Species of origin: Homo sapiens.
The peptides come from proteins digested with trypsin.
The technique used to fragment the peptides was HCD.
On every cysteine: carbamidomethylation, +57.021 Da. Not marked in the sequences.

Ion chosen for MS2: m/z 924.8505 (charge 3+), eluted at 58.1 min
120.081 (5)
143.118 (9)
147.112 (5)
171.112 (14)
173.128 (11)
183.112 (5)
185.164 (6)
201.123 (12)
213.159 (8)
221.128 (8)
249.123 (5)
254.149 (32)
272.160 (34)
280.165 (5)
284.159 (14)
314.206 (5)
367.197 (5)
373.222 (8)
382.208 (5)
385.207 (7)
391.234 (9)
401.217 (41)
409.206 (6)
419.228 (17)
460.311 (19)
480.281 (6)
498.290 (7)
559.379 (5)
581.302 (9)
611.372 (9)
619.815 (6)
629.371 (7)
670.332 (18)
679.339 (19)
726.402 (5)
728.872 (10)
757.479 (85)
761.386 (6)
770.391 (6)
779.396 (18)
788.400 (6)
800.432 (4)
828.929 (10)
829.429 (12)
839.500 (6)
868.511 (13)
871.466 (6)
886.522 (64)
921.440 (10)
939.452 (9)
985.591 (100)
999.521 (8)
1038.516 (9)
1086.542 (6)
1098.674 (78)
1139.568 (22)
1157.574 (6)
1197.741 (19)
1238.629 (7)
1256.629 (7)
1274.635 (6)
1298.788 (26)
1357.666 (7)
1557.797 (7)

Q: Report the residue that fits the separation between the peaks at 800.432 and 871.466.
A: The peaks are 71.034 apart, matching alanine (A) with residue mass 71.037.

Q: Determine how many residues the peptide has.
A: 27 residues long.

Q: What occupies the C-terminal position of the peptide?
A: It is lysine (K).

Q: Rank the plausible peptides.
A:
#1 AVTFPLGNAQSSTTVTVLVEPTVSLIK - 99%

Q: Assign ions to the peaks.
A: immonium F = 120.081 | a2 = 143.118 | y1 = 147.112 | b2 = 171.112 | int. VT-CO = 173.128 | int. VT-H2O = 183.112 | int. VL-CO = 185.164 | int. VT = 201.123 | int. VL = 213.159 | int. TF-CO = 221.128 | int. TF = 249.123 | b3-H2O = 254.149 | b3 = 272.160 | int. TVL = 314.206 | int. PLGN = 382.208 | int. PTVS = 385.207 | a4 = 391.234 | b4-H2O = 401.217 | b4 = 419.228 | y4 = 460.311 | int. PTVSL = 498.290 | y5 = 559.379 | int. PLGNAQ = 581.302 | int. PTVSLI = 611.372 | y7 = 757.479 | b8 = 800.432 | y8-H2O = 868.511 | b9 = 871.466 | y8 = 886.522 | y9 = 985.591 | b10 = 999.521 | y10 = 1098.674 | y11 = 1197.741 | b13-H2O = 1256.629 | b13 = 1274.635 | y12 = 1298.788 | b14-H2O = 1357.666 | b16-H2O = 1557.797

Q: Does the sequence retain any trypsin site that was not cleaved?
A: No site was missed.

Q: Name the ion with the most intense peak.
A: At m/z 985.591: y9, corresponding to the last 9 residues (VEPTVSLIK), charge 1+.